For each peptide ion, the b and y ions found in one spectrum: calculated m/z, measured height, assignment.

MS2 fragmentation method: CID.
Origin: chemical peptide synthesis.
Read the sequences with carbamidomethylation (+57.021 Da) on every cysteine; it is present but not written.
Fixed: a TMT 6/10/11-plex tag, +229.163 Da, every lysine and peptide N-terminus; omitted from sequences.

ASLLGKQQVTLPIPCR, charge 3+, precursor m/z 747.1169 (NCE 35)
273.147; 2 = y4++
301.207; 7 = b1
388.239; 7 = b2
428.739; 2 = y7++
432.202; 28 = y3
501.323; 18 = b3
514.847; 22 = b6++
545.286; 3 = y4
578.876; 29 = b7++
614.407; 14 = b4
642.339; 100 = y5
671.429; 6 = b5
692.440; 66 = b9++
755.423; 8 = y6
784.961; 14 = y11++
799.506; 76 = b11++
813.472; 29 = y12++
848.032; 10 = b12++
856.471; 37 = y7
870.014; 19 = y13++
904.574; 47 = b13++
926.556; 11 = y14++
953.101; 2 = b14++
955.539; 18 = y8
970.072; 33 = y15++
1028.687; 2 = b6
1033.116; 15 = b15++
1083.598; 12 = y9
1156.745; 2 = b7
1211.656; 7 = y10
1284.804; 1 = b8
1383.872; 1 = b9

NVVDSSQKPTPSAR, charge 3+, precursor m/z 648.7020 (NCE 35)
246.156; 1 = y2
344.213; 19 = b1
430.241; 12 = y4
443.282; 23 = b2
493.303; 10 = y7++
531.289; 2 = y5
542.350; 16 = b3
557.333; 10 = y8++
600.849; 7 = y9++
628.341; 62 = y6
644.365; 17 = y10++
657.377; 100 = b4
658.882; 48 = b8++
701.878; 11 = y11++
707.409; 2 = b9++
744.409; 11 = b5
751.412; 27 = y12++
757.933; 32 = b10++
800.946; 23 = y13++
806.459; 1 = b11++
831.441; 4 = b6
849.975; 18 = b12++
885.494; 37 = b13++
959.500; 6 = b7
985.599; 4 = y7
1113.658; 8 = y8
1287.722; 1 = y10
1316.757; 1 = b8
1402.749; 2 = y11

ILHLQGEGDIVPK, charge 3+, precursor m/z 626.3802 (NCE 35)
237.168; 2 = y2++
297.202; 2 = b3++
353.744; 2 = b4++
376.276; 8 = y1
417.774; 9 = b5++
446.284; 5 = b6++
456.338; 3 = b2
473.328; 98 = y2
510.806; 10 = b7++
539.316; 9 = b8++
572.397; 27 = y3
586.330; 1 = y9++
593.397; 7 = b3
596.830; 92 = b9++
642.872; 1 = y10++
653.372; 51 = b10++
685.481; 10 = y4
702.906; 100 = b11++
706.481; 6 = b4
800.508; 3 = y5
834.540; 3 = b5
857.529; 7 = y6
1043.593; 3 = y8

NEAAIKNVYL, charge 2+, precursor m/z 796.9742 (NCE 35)
344.213; 6 = b1
473.256; 18 = b2
543.340; 20 = b6++
544.293; 12 = b3
600.361; 75 = b7++
615.330; 13 = b4
649.895; 81 = b8++
728.414; 12 = b5
731.427; 100 = b9++
865.534; 14 = y5
978.619; 8 = y6
1049.656; 9 = y7
1085.672; 2 = b6
1120.693; 16 = y8
1199.715; 1 = b7
1249.735; 5 = y9